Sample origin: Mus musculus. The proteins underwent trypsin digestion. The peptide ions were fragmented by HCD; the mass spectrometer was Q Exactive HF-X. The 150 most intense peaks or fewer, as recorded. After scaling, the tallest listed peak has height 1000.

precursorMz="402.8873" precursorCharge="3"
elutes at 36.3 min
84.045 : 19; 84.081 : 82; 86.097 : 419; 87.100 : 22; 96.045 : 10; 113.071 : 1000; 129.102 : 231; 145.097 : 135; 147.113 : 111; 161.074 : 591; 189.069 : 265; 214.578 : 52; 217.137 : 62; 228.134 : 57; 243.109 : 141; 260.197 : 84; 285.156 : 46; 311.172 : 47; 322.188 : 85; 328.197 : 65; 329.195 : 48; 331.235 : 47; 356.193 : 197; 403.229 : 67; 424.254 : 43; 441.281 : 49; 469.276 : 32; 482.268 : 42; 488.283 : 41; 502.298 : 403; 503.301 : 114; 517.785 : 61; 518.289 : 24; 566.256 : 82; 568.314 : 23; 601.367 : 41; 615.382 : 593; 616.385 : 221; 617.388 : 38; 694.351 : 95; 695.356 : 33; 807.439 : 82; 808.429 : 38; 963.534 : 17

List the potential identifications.
ATAGVLKDEFR
Confidence: almost certain, 99%

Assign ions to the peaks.
84.045  immonium E-H2O
84.081  immonium K-NH3
86.097  immonium L/I
87.100  immonium L/I 13C
145.097  a2
322.188  y2
482.268  y8^2+
517.785  y9^2+
518.289  y9^2+ 13C
566.256  y4
568.314  y10^2+
694.351  y5
695.356  y5 13C
807.439  y6
963.534  y8

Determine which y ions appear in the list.
y2, y4, y5, y6, y8, y9 and y10.

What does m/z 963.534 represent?
m/z 963.534 is labelled y8, which refers to the last 8 residues (GVLKDEFR), charge 1+.